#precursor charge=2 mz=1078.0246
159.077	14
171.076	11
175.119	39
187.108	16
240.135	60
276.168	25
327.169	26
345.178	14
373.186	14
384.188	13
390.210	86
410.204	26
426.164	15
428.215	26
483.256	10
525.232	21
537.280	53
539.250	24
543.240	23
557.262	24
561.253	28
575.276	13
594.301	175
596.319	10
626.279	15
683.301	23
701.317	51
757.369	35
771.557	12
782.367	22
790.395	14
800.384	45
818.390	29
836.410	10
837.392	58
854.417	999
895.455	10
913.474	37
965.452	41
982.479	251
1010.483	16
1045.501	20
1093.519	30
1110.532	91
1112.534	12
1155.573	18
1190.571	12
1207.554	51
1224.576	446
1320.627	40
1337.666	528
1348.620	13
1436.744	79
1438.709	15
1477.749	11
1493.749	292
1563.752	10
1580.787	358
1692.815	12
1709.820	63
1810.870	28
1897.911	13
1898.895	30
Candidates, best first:
- GTVSTESGVLNQQPYGFNTR, 0.99
Modified residues: none
Backbone bonds with an ion: 18 of 19
Observed mass: 2154.035 Da
Assigned peaks:
159.077 b_2
175.119 y_1
187.108 internal-VS
240.135 b_3-H2O
276.168 y_2
327.169 b_4-H2O
345.178 b_4
373.186 y_3-NH3
390.210 y_3
428.215 b_5-H2O
537.280 y_4
557.262 b_6-H2O
575.276 b_6
594.301 y_5
701.317 b_8-H2O
757.369 y_6
790.395 a_9
800.384 b_9-H2O
818.390 b_9
836.410 y_7-H2O
837.392 y_7-NH3
854.417 y_7
913.474 b_10-H2O
965.452 y_8-NH3
982.479 y_8
1093.519 y_9-NH3
1110.532 y_9
1155.573 b_12-H2O
1207.554 y_10-NH3
1224.576 y_10
1320.627 y_11-NH3
1337.666 y_11
1436.744 y_12
1493.749 y_13
1563.752 y_14-NH3
1580.787 y_14
1692.815 y_15-NH3
1709.820 y_15
1810.870 y_16
1897.911 y_17

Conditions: This sample is of Enterobacter cloacae origin. Sample conditions: strain: ATCC 23355; material: cell lysate; extract: streptavidin enrichment of click-labelled proteins. Protein cleavage by trypsin. Spectra were acquired on Q Exactive Plus. The peak lists were processed by MaxQuant, which moves fragments of known charge to their 1+ m/z.